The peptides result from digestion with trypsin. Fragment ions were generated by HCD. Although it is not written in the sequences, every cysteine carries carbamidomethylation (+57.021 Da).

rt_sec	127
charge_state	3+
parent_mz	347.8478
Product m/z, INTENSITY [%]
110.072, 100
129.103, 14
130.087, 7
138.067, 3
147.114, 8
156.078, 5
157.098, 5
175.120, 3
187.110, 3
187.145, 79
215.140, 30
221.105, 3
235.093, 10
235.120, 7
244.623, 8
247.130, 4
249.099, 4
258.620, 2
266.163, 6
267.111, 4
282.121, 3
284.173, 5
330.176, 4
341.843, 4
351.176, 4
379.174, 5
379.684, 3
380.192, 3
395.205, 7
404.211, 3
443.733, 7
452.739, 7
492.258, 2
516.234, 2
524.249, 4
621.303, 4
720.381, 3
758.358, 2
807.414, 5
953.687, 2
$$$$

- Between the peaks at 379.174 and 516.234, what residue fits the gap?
  They sit 137.060 apart, and that matches histidine (H) (residue mass 137.059).

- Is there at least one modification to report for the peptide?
  No, none.

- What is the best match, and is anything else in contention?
  #1 HPSGHLEHK - 99%

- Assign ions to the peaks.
  110.072 H immonium
129.103 y1-H2O
130.087 y1-NH3
147.114 y1
235.120 b2
249.099 EH-H2O internal
258.620 b5^2+
266.163 y2-H2O
267.111 EH internal
282.121 SGH internal
284.173 y2
341.843 parent-H2O^3+
351.176 a4
379.174 b4
379.684 b7^2+
380.192 HLE internal
395.205 y3-H2O
404.211 y7^2+
443.733 y8-H2O^2+
452.739 y8^2+
492.258 PSGHL internal
516.234 b5
621.303 PSGHLE internal
720.381 y6
758.358 b7
807.414 y7

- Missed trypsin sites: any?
  No missed cleavages.

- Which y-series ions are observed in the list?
  y1, y2, y6, y7 and y8.

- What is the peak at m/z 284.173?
  Assignment for m/z 284.173: y2, i.e. the last 2 residues (HK), charge 1+.

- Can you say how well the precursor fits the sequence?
  Referenced to the computed m/z of 347.8457, the error is +6.1 ppm.